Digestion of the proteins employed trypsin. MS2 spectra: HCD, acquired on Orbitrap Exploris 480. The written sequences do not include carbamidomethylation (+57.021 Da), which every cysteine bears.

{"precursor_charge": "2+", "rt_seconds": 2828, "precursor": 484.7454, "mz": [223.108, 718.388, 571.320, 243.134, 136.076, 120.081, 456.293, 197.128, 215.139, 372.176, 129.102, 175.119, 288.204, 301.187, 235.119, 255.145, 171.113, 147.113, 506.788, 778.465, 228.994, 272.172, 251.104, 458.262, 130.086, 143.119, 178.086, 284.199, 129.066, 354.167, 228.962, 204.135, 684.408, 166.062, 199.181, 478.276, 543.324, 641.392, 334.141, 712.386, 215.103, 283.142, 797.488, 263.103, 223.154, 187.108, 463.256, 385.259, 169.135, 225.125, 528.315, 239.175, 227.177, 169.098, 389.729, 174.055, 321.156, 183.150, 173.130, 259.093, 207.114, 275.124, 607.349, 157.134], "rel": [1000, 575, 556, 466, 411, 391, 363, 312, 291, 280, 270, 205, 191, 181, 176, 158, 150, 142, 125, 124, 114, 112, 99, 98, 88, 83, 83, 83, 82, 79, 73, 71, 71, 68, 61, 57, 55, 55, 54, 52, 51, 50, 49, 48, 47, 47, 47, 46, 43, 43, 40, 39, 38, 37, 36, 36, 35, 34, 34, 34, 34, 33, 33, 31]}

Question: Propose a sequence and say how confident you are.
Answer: SYFDALPR
Probability correct: 99%

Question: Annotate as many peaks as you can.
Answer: 175.119 y1, 272.172 y2, 385.259 y3, 456.293 y4, 571.320 y5, 718.388 y6, 251.104 b2, 255.145 y2-NH3, 223.108 a2, 263.103 internal FD, 334.141 internal FDA, 120.081 imm. F, 136.076 imm. Y